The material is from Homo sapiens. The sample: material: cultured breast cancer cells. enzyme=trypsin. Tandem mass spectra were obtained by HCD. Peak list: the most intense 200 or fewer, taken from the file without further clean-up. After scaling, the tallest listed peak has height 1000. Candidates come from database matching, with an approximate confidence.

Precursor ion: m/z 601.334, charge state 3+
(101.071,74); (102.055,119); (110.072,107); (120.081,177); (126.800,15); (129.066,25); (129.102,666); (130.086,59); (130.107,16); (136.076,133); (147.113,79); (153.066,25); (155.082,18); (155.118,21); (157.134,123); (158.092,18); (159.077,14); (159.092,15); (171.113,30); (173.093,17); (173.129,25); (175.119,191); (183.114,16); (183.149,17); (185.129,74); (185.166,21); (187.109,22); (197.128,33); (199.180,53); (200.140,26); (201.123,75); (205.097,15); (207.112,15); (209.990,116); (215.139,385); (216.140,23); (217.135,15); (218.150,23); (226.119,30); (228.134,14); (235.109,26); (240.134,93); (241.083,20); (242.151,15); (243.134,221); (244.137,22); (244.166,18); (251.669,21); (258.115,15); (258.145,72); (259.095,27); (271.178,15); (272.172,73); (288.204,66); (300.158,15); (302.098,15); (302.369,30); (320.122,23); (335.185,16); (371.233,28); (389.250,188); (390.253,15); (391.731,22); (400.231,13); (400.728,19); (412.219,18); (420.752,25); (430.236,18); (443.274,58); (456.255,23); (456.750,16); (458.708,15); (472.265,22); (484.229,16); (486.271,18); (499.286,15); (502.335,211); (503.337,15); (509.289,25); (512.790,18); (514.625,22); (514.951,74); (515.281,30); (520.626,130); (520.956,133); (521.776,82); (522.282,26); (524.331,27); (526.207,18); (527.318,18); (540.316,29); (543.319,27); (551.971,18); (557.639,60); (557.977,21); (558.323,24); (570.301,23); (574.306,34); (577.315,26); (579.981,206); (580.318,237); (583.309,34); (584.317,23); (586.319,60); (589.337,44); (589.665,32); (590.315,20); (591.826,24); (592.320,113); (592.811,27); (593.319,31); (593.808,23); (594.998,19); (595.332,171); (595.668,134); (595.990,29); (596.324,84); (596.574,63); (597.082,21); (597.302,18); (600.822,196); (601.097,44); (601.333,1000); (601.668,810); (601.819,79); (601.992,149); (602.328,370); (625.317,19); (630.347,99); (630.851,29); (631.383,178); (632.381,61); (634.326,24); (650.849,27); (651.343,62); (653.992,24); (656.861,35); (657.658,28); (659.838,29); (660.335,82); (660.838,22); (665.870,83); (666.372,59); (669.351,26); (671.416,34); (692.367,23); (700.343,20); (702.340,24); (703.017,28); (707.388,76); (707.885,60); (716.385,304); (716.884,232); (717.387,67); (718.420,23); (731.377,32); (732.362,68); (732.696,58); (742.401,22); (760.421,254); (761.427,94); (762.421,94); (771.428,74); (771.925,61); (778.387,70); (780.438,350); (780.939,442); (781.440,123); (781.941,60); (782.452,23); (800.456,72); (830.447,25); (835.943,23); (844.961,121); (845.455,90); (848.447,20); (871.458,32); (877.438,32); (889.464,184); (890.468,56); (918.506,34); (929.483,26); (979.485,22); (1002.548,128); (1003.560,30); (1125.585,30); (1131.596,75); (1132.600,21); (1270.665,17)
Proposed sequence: LEKTAKELEEEITLR [very high]
Modifications: none; Calculated mass: 1800.9833 Da; Protein: Rho-associated protein kinase 2 (ROCK2, O75116); Protein positions: 477-491; Taxon: Homo sapiens; Observed mass: 1800.980 Da
What each peak is: imm. E 102.055; internal-TA-H2O 155.082; y1-NH3 158.092; internal-TA 173.093; y1 175.119; internal-AK 200.140; a2 215.139; a2 iso1 216.140; b4-NH3^2 228.134; internal-EK-H2O 240.134; internal-EE-H2O 241.083; b2 243.134; b2 iso1 244.137; y4^2 251.669; internal-EK 258.145; internal-EE 259.095; y2-NH3 271.178; y2 288.204; b3 371.233; y3 389.250; y3 iso1 390.253; b7-H2O^2 391.731; b7^2 400.728; y4 502.335; y4 iso1 503.337; b9-H2O^2 512.790; y13^3 520.626; y13^3 iso1 520.956; b5 543.319; b10-H2O^2 577.315; b10^2 586.319; p-H2O^3 595.332; p-H2O^3 iso1 595.668; y10^2 630.347; y10^2 iso1 630.851; y5 631.383; y5 iso1 632.381; b11^2 650.849; y11-H2O^2 656.861; y11^2 665.870; y11^2 iso1 666.372; b6 671.416; b12^2 707.388; b12^2 iso1 707.885; y12^2 716.385; y12^2 iso1 716.884; y12^2 iso2 717.387; y6-H2O 742.401; y6 760.421; y6 iso1 761.427; y13-H2O^2 771.428; y13-H2O^2 iso1 771.925; y13^2 780.438; y13^2 iso1 780.939; y13^2 iso2 781.440; y13^2 iso3 781.941; b7 800.456; y14-H2O^2 835.943; y14^2 844.961; y7-H2O 871.458; y7 889.464; y7 iso1 890.468; y8 1002.548; y8 iso1 1003.560; y9 1131.596; y9 iso1 1132.600